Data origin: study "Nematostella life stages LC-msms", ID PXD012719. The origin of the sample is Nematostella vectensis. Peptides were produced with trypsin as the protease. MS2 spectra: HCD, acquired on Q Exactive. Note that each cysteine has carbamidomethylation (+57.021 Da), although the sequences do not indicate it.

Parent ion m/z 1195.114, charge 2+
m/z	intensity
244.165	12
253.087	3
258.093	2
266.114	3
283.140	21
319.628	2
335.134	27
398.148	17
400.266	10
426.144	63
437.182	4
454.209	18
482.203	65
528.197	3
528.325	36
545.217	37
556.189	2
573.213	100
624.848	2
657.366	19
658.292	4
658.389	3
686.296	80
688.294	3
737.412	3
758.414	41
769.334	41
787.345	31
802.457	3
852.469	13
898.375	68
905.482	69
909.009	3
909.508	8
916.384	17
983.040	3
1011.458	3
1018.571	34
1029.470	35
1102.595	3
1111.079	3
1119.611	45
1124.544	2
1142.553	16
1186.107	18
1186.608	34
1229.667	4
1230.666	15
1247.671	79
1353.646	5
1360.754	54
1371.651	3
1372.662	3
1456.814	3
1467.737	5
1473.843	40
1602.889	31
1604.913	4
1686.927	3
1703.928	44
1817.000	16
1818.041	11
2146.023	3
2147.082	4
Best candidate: [Gln->pyro-Glu]-QGPCFLTELIQTIFTEQRPK, 99%
Modified residues: cyclisation to pyroglutamate on the N-terminus
Matched intensity: 84%
Protein match: Vitellogenin (NEMVEDRAFT_v1g205229, A7S177)
Protein positions: 420-439
Precursor neutral mass: 2388.213 Da
Assigned peaks:
573.21: b5+
686.30: b6+
1247.67: y10+
905.48: y7+
898.38: b8-H2O+
426.14: b4+
1360.75: y11+
1119.61: y9+
1703.93: y14+
769.33: b7-H2O+
758.41: y6+
1473.84: y12+
545.22: a5+
528.33: y4+
1029.47: b9+
1018.57: y8+
1186.61: prec-NH3++
787.35: b7+
1602.89: y13+
657.37: y5+
1186.11: prec-H2O++
916.38: b8+
398.15: a4+
1817.00: y15+
1142.55: b10+
852.47: y14++
244.17: y2+
400.27: y3+
1353.65: b12-H2O+
1229.67: y10-H2O+
909.01: y15++
1011.46: b9-H2O+
1111.08: y18++
1456.81: y12-NH3+
1372.66: b12+ isotope
266.11: b3+
1371.65: b12+
1102.60: y9-NH3+
1124.54: b10-H2O+
556.19: b5-NH3+
258.09: internal PC